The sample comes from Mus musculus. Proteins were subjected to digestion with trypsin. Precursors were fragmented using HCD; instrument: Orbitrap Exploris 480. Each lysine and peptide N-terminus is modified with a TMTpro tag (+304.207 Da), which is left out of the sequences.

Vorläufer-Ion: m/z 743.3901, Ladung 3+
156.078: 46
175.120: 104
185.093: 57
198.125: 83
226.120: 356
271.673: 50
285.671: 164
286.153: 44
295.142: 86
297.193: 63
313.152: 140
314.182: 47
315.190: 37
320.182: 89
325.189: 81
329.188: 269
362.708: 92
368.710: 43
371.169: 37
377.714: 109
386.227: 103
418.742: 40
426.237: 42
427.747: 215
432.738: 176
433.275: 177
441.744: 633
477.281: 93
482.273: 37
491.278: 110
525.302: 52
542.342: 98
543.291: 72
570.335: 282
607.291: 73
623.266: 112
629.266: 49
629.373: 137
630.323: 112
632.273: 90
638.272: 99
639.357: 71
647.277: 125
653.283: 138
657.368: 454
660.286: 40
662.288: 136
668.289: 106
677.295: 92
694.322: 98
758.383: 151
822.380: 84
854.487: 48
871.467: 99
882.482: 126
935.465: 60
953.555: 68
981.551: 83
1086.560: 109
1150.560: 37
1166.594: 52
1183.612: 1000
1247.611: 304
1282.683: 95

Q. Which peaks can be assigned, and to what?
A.
m/z 175.120: y1
m/z 185.093: int SP
m/z 198.125: int PQ-CO
m/z 226.120: int PQ
m/z 285.671: b3++
m/z 295.142: y5-H2O++
m/z 313.152: int SPQ
m/z 320.182: b4-H2O++
m/z 325.189: int PQV
m/z 329.188: b4++
m/z 368.710: b5-H2O++
m/z 377.714: b5++
m/z 426.237: int PSQL
m/z 432.738: b6-H2O++
m/z 433.275: b2
m/z 441.744: b6++
m/z 482.273: b7-H2O++
m/z 491.278: b7++
m/z 542.342: a3
m/z 543.291: y5-CH4SO
m/z 570.335: b3
m/z 607.291: y5
m/z 629.373: a4
m/z 630.323: y6-CH4SO
m/z 639.357: b4-H2O
m/z 657.368: b4
m/z 677.295: y6-NH3
m/z 694.322: y6
m/z 758.383: y7-CH4SO
m/z 822.380: y7
m/z 854.487: a6
m/z 871.467: y8-CH4SO
m/z 882.482: b6
m/z 935.465: y8
m/z 953.555: a7
m/z 981.551: b7
m/z 1086.560: y10-CH4SO
m/z 1150.560: y10
m/z 1183.612: y11-CH4SO
m/z 1247.611: y11
m/z 1282.683: y12-CH4SO

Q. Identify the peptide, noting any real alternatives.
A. GAHSPQVPSQLQSPM[Oxidation]TSR
How sure: 0.99
Alternatives: nothing close

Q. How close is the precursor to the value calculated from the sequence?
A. The expected m/z is 743.3853, making the error +6.5 ppm.

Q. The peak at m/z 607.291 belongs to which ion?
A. m/z 607.291 is identified as y5, representing the last 5 residues (PMTSR), charge 1+.

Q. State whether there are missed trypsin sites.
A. The peptide contains none.

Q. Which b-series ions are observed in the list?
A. b2, b3, b4, b5, b6 and b7.